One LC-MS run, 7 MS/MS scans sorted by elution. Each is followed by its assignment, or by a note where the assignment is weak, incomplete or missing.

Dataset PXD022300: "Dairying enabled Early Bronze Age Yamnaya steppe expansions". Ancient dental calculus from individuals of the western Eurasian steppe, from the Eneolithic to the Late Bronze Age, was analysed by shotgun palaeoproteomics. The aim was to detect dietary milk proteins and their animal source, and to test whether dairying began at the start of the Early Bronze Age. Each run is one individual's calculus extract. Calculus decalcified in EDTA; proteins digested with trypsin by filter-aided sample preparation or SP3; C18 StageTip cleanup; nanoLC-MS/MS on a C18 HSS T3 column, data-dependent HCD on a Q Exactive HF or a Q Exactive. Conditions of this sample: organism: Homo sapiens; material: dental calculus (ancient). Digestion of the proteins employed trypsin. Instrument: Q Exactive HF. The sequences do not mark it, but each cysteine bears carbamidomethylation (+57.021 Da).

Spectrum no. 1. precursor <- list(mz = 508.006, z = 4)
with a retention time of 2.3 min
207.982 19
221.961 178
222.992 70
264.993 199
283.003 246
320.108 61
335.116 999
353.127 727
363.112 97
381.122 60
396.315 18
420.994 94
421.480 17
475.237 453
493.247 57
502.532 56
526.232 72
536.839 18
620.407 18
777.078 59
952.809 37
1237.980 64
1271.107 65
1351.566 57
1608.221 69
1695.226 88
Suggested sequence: no reliable match

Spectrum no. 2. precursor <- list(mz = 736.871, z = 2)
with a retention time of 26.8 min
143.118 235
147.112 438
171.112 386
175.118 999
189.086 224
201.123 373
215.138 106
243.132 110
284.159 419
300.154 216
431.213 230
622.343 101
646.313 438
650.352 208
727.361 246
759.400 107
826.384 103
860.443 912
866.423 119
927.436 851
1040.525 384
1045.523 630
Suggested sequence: VAEQGQTLADDVAR - confident, 98%
Modified residues: none
Elemental formula: C60H101N19O24
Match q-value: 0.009
Identified fragments: a2 143.12, b2 171.11, y1 175.12, internal TL 215.14, b3 300.15, y6 646.31, y7 759.40, y8 860.44, y10 1045.52

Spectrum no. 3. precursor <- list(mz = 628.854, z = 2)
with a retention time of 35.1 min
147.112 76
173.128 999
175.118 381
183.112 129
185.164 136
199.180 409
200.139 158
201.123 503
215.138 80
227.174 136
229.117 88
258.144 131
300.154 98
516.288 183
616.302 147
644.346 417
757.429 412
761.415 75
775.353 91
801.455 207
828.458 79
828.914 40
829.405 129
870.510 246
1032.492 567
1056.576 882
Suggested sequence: TVGELIQNQVR - confident, 98%
Modified residues: none
Elemental formula: C53H93N17O18
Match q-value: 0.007
Identified fragments: a2 173.13, y1 175.12, b2-H2O 183.11, internal LI-CO 199.18, b2 201.12, internal LI 227.17, b3 258.14, internal GEL 300.15, y4 516.29, y5 644.35, y6 757.43, y7 870.51, y9 1056.58

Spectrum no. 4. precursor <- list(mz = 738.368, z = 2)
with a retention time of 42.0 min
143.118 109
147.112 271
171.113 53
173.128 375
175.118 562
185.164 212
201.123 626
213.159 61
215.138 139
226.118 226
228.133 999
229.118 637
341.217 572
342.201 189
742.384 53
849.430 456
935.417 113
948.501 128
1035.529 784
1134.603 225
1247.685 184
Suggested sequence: unknown

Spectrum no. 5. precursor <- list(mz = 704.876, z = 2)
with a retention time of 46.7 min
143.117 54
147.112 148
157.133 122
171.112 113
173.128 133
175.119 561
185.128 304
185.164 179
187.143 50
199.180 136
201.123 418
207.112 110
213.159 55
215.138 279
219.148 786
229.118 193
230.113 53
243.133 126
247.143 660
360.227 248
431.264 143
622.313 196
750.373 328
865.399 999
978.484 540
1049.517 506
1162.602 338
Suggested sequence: VFLSSVETDQRK - leaning, 80%
Identified fragments: y1 147.11, internal LS-CO 173.13, internal LS 201.12, a2 219.15, internal VE 229.12, b2 247.14, b3 360.23, y9 1049.52, y10 1162.60

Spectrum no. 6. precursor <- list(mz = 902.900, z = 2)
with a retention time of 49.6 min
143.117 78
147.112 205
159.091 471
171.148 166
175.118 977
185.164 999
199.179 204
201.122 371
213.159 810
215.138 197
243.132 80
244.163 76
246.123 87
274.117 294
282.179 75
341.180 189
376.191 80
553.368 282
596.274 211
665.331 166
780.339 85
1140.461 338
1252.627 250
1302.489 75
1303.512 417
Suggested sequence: not identified

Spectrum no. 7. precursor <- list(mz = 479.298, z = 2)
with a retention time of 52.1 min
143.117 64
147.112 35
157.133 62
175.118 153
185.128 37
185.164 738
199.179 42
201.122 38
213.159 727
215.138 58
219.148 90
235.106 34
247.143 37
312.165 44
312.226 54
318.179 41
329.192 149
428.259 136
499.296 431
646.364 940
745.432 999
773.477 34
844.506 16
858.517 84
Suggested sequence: no confident match